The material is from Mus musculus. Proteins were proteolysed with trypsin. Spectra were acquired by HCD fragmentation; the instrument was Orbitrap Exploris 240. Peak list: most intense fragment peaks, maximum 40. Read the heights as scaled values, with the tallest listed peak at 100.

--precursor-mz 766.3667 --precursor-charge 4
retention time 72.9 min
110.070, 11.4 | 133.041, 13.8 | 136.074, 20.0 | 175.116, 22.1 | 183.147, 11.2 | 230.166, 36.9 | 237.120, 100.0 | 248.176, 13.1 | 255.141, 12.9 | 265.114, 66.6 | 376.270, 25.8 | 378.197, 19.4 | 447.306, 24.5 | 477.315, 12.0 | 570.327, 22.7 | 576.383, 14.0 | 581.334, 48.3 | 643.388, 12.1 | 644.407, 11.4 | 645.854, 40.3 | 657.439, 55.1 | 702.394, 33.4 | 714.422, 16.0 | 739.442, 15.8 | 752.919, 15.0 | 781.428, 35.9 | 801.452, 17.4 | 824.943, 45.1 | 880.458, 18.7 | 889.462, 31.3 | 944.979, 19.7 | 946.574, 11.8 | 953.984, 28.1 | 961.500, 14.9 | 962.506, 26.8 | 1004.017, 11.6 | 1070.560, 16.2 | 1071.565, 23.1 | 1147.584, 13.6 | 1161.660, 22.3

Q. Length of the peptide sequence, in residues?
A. It has 25 residues.

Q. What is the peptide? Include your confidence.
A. TYLLDGSC(cam)M(ox)VEESGTLESQLEATK(tmt)R
Conf.: 99%

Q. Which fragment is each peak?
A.
237.120 → a2
265.114 → b2
581.334 → y8++
824.943 → y13++
645.854 → y9++
230.166 → intact tag
781.428 → y12++
702.394 → y10++
889.462 → y14++
953.984 → y15++
1161.660 → y8
175.116 → y1
136.074 → immonium Y
944.979 → y15-H2O++
378.197 → b3
880.458 → y14-H2O++
752.919 → y11++
133.041 → immonium C(cam)
946.574 → y6

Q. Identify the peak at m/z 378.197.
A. The signal at m/z 378.197 is annotated b3: the first 3 residues (TYL), charge 1+.

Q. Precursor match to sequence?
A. The m/z calculates to 766.3769, so the error is -13.4 ppm.

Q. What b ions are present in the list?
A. b2 and b3.